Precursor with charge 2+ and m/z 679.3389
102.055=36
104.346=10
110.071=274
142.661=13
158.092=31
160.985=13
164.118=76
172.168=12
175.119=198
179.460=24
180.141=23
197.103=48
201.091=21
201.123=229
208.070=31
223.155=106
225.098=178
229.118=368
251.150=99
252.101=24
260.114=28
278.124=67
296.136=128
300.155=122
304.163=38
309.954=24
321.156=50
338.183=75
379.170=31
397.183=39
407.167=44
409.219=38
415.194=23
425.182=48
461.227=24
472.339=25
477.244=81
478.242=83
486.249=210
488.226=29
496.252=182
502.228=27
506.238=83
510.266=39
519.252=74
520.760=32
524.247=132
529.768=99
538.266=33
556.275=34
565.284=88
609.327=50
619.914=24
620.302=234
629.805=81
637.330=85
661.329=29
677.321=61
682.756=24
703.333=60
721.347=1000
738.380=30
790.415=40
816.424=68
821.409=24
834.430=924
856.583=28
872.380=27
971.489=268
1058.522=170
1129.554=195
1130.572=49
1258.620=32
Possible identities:
1. VEASHLTTSQER	0.99
Mods: none; Elemental formula: C55H92N18O22; Precursor mass error: -0.1 ppm; Explained intensity: 85%; Residues the ladder does not order: S9-Q10
Marked peaks:
ion	m/z
imm. E	102.055
imm. H	110.071
y1-NH3	158.092
y1	175.119
internal SH-CO	197.103
a2	201.123
internal HL-CO	223.155
internal SH	225.098
b2	229.118
internal HL	251.150
internal ASH-H2O	278.124
internal ASH	296.136
b3	300.155
y2	304.163
internal SHL	338.183
internal ASHL	409.219
y3-NH3	415.194
y8-H2O²⁺	477.244
y8²⁺	486.249
a5	496.252
y4-NH3	502.228
b5-H2O	506.238
y4	519.252
y9-H2O²⁺	520.760
b5	524.247
y9²⁺	529.768
y10-H2O²⁺	556.275
y10²⁺	565.284
y5	620.302
y11²⁺	629.805
b6	637.330
y6-H2O	703.333
y6	721.347
b7	738.380
y7-H2O	816.424
b8-H2O	821.409
y7	834.430
y8	971.489
y9	1058.522
y10	1129.554

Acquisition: Conditions of this sample: run type: standard. The peptide ions were fragmented by HCD. These are synthetic peptides, not a digest.